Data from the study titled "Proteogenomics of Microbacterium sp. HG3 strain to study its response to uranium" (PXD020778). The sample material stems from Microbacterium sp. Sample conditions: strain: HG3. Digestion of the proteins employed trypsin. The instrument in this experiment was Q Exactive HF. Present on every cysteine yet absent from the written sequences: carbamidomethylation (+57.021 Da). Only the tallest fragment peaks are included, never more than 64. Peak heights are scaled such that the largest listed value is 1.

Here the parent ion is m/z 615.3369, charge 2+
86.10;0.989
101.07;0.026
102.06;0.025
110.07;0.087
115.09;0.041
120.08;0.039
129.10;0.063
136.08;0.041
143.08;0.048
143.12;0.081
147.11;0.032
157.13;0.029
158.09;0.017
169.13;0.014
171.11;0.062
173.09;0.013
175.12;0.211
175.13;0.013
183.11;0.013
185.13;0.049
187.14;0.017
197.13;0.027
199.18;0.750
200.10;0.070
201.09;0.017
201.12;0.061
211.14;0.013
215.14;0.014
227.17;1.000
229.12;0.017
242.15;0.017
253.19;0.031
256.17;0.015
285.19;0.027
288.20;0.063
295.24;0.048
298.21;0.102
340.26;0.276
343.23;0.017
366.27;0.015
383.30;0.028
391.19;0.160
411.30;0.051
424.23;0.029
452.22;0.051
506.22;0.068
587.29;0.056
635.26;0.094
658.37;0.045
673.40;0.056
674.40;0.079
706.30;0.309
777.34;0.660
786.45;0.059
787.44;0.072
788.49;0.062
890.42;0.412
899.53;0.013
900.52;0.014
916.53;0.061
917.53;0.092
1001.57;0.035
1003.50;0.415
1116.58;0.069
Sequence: ILLLAAEDSER - high
Calculated mass: 1228.6663 Da
Cleavages seen: 9 of 10
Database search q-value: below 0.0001
Interpreted peaks: Imm-L/I at 86.10, Imm-E at 102.06, int. AA-CO at 115.09, int. AA at 143.08, int. LA-CO at 157.13, y(1)-NH3 at 158.09, int. AE-CO at 173.09, y(1) at 175.12, int. LA at 185.13, a(2) at 199.18, int. AE at 201.09, b(2) at 227.17, int. LAA at 256.17, int. LLA at 298.21, b(3) at 340.26, y(3) at 391.19, int. LLLA at 411.30, y(4) at 506.22, y(5) at 635.26, y(6) at 706.30, y(7) at 777.34, y(8) at 890.42, y(9) at 1003.50, y(10) at 1116.58